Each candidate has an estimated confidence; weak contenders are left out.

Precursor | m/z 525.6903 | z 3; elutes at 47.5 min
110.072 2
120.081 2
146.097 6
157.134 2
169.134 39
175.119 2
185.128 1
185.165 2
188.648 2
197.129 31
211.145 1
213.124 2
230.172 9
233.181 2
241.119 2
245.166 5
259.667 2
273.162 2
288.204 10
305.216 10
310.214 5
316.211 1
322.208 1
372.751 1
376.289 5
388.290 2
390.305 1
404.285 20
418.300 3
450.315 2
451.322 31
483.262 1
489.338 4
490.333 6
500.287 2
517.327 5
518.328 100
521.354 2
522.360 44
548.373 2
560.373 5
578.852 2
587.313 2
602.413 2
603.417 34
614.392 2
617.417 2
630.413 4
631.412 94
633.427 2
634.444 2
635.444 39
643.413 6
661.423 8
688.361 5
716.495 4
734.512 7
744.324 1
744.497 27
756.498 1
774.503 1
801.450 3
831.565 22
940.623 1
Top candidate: (+304.21)-VNIIPVIAK(+304.21) - 99%
Molecular formula: C62[13C]14H133N13[15N]4O17
Precursor mass error: +4.7 ppm
Cleavages seen: 8 of 8
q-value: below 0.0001
Stretches of unproven order: none
Fragment assignments: 157.134 internal-IA-CO, 169.134 internal-PV-CO, 185.128 internal-IA, 197.129 internal-PV, 211.145 internal-IP, 305.216 cleaved tag, 310.214 internal-IPV, 376.289 a1, 404.285 b1, 451.322 y1, 490.333 a2, 518.328 b2, 522.360 y2, 603.417 a3, 614.392 b3-NH3, 631.412 b3, 635.444 y3, 734.512 y4, 744.497 b4, 831.565 y5, 940.623 b6
Likely interfering peptide: (+304.21)-IAATILTSPDLR (3+), giving 175.119 y1, 288.204 y2, 489.338 b2, 500.287 y4, 560.373 b3, 587.313 y5, 661.423 b4, 688.361 y6, 774.503 b5, 801.450 y7

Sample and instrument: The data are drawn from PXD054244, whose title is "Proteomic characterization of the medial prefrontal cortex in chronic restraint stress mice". The sample originates from Mus musculus. Experimental condition: material: medial prefrontal cortex. Enzymatic digestion was performed using trypsin. Instrument | Orbitrap Fusion Lumos.